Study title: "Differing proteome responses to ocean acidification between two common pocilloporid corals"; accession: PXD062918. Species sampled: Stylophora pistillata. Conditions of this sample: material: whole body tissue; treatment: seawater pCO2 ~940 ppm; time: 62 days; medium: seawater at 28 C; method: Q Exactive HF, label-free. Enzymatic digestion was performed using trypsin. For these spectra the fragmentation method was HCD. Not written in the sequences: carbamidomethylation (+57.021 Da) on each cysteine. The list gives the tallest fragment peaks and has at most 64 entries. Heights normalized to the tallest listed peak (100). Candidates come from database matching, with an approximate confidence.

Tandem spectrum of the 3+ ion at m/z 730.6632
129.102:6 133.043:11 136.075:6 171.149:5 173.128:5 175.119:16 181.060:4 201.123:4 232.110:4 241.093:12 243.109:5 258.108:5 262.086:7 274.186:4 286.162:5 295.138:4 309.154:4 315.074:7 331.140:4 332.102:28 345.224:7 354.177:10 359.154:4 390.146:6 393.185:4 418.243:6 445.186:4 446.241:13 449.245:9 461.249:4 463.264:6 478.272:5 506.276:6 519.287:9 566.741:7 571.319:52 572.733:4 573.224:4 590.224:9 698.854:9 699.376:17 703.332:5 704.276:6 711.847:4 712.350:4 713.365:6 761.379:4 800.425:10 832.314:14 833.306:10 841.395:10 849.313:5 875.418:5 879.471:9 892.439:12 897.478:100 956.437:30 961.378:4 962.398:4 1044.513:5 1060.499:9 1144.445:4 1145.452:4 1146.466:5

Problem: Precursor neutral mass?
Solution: M = (m/z − 1.00728) × 3 = 2188.968 Da.

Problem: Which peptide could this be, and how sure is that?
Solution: NGCICVAEGANM[Oxidation]PTQPEAVR (0.99)

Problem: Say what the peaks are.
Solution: y8 897.478; y5 571.319; b3 332.102; y6 699.376; y1 175.119; C(cam) immonium 133.043; y7 800.425; y8^2 449.245; y8-18 879.471; internal-NM[Oxidation] 262.086; b3-17 315.074; y3 345.224; internal-GANM[Oxidation] 390.146; internal-GAN 243.109; y9 1044.513; b11 1146.466; internal-AEG 258.108; y5^2 286.162; b4 445.186; internal-GCI 331.140; y2 274.186; b9 961.378

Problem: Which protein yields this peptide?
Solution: Glutamate dehydrogenase (gdhA, A0A2B4SR64), residues 339 to 358.

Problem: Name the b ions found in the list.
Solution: b3, b4, b9 and b11.